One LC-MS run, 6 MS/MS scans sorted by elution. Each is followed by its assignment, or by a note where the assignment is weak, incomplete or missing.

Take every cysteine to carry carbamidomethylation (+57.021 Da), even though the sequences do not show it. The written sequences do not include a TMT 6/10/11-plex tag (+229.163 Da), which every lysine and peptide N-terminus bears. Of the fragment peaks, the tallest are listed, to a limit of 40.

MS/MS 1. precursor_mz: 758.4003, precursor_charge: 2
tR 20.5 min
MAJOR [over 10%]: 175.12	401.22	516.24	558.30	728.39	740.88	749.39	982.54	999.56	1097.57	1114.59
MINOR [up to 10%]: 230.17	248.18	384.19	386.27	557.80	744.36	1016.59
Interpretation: RRNDLDDPER via the M+1 peak 99%
Modified residues: only the fixed ones
Protein's organism: Homo sapiens
Identified fragments:
y1	175.12
tag ion	230.17
y3-NH3	384.19
b1	386.27
y3	401.22
y4	516.24
b7++	557.80
b7++ iso1	558.30
y6	744.36
p-NH3++	749.39
b6-NH3	982.54
b6	999.56
b7-NH3	1097.57
b7	1114.59

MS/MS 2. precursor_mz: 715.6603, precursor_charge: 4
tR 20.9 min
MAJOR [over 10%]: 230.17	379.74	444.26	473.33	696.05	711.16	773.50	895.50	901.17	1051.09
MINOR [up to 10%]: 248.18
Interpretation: KADKESRPENEEERPK via the M+1 peak 80%; else other 20%
Identified fragments:
tag ion	230.17
y4++	379.74
y5++	444.26
y2	473.33
y13+++	696.05
p-NH3++++	711.16
b3	773.50
b12++	1051.09

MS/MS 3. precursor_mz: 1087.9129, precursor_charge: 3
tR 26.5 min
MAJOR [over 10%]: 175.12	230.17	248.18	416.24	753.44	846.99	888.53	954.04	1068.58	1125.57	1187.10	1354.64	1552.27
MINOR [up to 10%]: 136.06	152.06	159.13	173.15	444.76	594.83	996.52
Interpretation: ADKDYHFKVDNDENEHQLSLR via the M+1 peak 90%
Modified residues: only the fixed ones
Protein's organism: Homo sapiens
Identified fragments:
y1	175.12
tag ion	230.17
b2	416.24
b4++	444.76
b6++	594.83
y6	753.44
b8++	846.99
b4	888.53
b10++	954.04
y8	996.52
b12++	1068.58
y9	1125.57
y17++	1187.10
y11	1354.64

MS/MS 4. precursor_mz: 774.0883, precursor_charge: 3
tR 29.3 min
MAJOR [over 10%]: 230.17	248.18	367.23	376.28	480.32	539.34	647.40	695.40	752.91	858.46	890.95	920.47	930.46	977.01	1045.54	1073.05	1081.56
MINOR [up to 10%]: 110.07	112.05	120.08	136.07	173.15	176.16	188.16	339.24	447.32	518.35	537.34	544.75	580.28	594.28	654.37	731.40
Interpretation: HIGYDDSSKGFDYK via the M+1 peak 99%
Modified residues: only the fixed ones
Protein's organism: Homo sapiens
Identified fragments:
immonium H	110.07
immonium F	120.08
tag ion	230.17
a1	339.24
b1	367.23
y1	376.28
b2	480.32
b3	537.34
y2	539.34
y3	654.37
y8++	695.40
b9++	731.40
y9++	752.91
y5	858.46
b12++	890.95
y12++	920.47
b6	930.46
y13++	977.01

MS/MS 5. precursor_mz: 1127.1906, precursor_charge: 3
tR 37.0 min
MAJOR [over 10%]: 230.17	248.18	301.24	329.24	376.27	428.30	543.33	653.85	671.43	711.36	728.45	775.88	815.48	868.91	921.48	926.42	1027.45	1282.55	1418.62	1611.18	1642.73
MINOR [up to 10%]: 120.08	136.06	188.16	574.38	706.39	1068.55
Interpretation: VVDYSQFQESDDADEDYGRDSGPPTK via the M+1 peak 99%
Modified residues: only the fixed ones
Protein's organism: Homo sapiens
Identified fragments:
immonium F	120.08
tag ion	230.17
a1	301.24
b1	329.24
y1	376.27
b2	428.30
b3	543.33
y3	574.38
y10++	653.85
y4	671.43
b4	706.39
y11++	711.36
y5	728.45
y12++	775.88
y6	815.48
y14++	868.91
b6	921.48
y15++	926.42
y17++	1027.45
b7	1068.55
b20++	1282.55
y23++	1418.62
b12	1642.73

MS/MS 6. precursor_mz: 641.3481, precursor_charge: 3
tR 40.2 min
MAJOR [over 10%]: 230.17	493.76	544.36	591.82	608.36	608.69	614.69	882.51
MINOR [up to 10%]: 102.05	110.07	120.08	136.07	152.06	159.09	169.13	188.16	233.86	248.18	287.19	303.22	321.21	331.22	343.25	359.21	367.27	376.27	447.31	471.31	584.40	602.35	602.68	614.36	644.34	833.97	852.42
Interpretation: TPESWRLT[Phospho]PPAK via the M+1 peak 99%
Modified residues: phosphorylation on T8
Protein's organism: Homo sapiens
Identified fragments:
immonium E	102.05
immonium W	159.09
tag ion	230.17
a1	303.22
y4++	321.21
b1	331.22
y1	376.27
y2	447.31
b6++	493.76
y3	544.36
b8-H3PO4++	591.82
p-H3PO4+++	608.36
p-H3PO4+++ iso1	608.69
b4	644.34

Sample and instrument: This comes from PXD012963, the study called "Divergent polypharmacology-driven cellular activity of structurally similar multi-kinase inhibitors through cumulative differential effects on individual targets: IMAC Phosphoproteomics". Source species: Homo sapiens. The study compares two structurally related multi-kinase inhibitors, foretinib and cabozantinib, in lung cancer cells to explain their different anticancer activity. This dataset holds IMAC phosphoproteomics of H1155 cells treated with either drug or DMSO in duplicate, with all six samples combined in one TMT 6-plex pool and split into fractions. Sample conditions: strain: NCI-H1155; material: cells; health: lung cancer cell line; dose: 1 µM; time: 3 h; extract: IMAC phosphopeptide enrichment; tmt channels: DMSO vehicle, foretinib, cabozantinib (duplicates each). Cleavage enzyme: trypsin. Recorded on Q Exactive.